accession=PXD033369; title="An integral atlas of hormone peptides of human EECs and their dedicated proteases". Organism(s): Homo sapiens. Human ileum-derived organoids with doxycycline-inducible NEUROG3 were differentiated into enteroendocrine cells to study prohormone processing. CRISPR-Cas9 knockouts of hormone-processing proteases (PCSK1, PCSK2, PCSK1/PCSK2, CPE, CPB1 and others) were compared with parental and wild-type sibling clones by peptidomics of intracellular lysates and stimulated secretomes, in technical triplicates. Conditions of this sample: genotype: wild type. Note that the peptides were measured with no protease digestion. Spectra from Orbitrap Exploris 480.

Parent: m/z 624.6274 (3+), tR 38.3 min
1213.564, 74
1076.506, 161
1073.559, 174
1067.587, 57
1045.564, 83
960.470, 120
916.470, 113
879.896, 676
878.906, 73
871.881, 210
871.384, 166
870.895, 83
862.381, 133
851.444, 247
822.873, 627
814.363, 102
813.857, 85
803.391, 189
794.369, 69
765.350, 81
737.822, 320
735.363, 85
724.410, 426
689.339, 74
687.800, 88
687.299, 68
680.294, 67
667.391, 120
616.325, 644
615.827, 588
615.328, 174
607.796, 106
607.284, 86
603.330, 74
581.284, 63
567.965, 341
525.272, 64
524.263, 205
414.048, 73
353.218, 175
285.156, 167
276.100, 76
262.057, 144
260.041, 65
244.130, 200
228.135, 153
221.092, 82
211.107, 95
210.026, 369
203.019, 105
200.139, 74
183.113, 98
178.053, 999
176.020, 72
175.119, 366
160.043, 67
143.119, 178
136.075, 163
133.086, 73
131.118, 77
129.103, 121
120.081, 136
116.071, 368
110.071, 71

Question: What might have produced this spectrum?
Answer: INGITC[+57.0215]HC[+57.0215]INGRLSC[+57.0215]P - 0.99

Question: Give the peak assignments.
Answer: 116.07 y_1; 276.10 y_2; 689.34 y_6; 803.39 y_7; 916.47 y_8; 1076.51 y_9; 1213.56 y_10; 607.28 y_10++; 687.30 y_11++; 737.82 y_12++; 794.37 y_13++; 822.87 y_14++; 879.90 y_15++; 228.14 b_2; 285.16 b_3; 878.91 b_15++; 814.36 y_14-NH3++; 870.90 y_15-H2O++; 871.38 y_15-NH3++; 211.11 b_2-NH3; 200.14 a_2; 110.07 imm H; 687.80 y_11++ isotope; 871.88 y_15-NH3++ isotope

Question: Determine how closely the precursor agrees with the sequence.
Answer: Calc. m/z 624.6273, error +0.2 ppm.

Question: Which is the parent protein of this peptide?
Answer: Mucin-6 (MUC6, Q6W4X9), residues 739 to 754.